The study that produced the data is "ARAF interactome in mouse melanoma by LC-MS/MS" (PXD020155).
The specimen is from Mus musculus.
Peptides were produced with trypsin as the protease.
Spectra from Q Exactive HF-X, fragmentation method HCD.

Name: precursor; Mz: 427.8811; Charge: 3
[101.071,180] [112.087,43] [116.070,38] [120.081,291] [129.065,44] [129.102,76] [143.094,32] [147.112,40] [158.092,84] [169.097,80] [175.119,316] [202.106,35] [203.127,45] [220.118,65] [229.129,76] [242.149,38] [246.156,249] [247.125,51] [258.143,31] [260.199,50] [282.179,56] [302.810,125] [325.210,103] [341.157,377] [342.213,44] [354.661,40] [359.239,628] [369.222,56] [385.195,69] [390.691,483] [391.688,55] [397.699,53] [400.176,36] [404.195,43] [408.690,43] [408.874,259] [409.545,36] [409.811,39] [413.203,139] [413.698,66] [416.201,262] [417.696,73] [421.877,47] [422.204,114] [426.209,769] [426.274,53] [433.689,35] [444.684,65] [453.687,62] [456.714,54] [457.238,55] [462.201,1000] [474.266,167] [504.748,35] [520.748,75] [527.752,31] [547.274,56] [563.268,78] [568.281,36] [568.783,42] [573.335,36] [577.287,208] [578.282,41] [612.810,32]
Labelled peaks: no assignments
Interpretation: no peptide assigned